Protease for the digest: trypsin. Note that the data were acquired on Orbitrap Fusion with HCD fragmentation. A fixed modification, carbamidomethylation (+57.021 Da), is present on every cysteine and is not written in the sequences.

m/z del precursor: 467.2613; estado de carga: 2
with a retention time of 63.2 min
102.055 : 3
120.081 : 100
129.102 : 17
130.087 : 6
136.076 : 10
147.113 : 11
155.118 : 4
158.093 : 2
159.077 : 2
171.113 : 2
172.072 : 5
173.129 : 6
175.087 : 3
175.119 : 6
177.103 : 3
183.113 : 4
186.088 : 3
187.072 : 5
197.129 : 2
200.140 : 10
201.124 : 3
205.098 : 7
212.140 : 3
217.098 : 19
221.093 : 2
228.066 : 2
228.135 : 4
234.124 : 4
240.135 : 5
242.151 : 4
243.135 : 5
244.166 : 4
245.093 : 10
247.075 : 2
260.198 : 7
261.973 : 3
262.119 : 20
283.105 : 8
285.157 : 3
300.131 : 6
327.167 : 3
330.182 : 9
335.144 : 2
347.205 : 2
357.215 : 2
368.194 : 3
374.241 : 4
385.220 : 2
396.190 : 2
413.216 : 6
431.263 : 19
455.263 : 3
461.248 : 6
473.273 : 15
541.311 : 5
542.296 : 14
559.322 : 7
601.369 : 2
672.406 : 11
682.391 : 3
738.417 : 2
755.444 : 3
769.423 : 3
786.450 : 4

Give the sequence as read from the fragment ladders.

The precursor sits at m/z 467.2613 with charge 2+, so the neutral mass is 932.508 Da.

y series | from C-terminus | start H2O + H+ (19.018):
y1 147.113: +128.095 = K
y2 260.198: +113.085 = L/I
y3 374.241: +114.043 = N
y4 431.263: +57.022 = G
y5 559.322: +128.059 = Q
y6 672.406: +113.084 = L/I
y7 786.450: +114.044 = N
Interval from the last y ion to the full peptide (MH+): 147.07 = F

The peptide assignment is FNIQGNLK, for which the calculated mass is 932.508 Da. The mass differences alone cannot distinguish L from I.

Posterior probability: 0.99
Ions assigned: 147.113 is y1, 260.198 is y2, 374.241 is y3, 431.263 is y4, 559.322 is y5, 672.406 is y6, 786.450 is y7, 262.119 is b2, 129.102 is y1-H2O, 130.087 is y1-NH3, 357.215 is y3-NH3, 542.296 is y5-NH3, 769.423 is y7-NH3, 245.093 is b2-NH3, 234.124 is a2, 347.205 is a3, 158.093 is internal QG-CO, 172.072 is internal GN, 186.088 is internal QG, 200.140 is internal NI-CO, 228.135 is internal NI, 242.151 is internal IQ, 285.157 is internal GNL, 300.131 is internal QGN, 413.216 is internal NIQG, 120.081 is immonium F